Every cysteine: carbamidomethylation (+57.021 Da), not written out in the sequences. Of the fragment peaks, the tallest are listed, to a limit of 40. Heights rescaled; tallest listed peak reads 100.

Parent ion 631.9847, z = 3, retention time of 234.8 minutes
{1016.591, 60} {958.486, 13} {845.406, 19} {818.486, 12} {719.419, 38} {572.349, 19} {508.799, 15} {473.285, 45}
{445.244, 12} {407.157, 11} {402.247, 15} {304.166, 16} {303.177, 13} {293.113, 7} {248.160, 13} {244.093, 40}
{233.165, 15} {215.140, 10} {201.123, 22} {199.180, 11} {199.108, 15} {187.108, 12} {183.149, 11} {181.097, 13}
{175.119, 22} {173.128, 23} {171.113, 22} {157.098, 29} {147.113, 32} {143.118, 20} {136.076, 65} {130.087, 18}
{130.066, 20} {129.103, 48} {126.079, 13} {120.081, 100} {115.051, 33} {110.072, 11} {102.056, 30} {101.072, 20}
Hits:
1. [+43.0058]-AEYEGDGIPTVFVAVAGR 99%
Elemental formula: C84H128N22O28
Theoretical neutral mass: 1892.9268 Da
Mass error: +2.9 ppm
Explained intensity: 68%
Organism: Homo sapiens
Measured neutral mass: 1892.932 Da
Order not fixed by the main ion series: E4-I8, P9-T10, A16-G17
Ion assignments: y1 175.119; y3 303.177; y4 402.247; y5 473.285; y6 572.349; y7 719.419; y8 818.486; y10 1016.591; y10 2+ 508.799; b1 115.051; b2 244.093; b3 407.157; internal GI-CO 143.118; internal GI 171.113; internal TV-CO 173.128; internal PT-H2O 181.097; internal PT 199.108; internal TV 201.123; internal EY 293.113; internal PTVF 445.244; E immonium 102.056; F immonium 120.081; Y immonium 136.076

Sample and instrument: Species sampled: Homo sapiens. Sample details: material: cell line; strain: IGROV1CP. Cleaved with trypsin. Note that fragmentation was by HCD.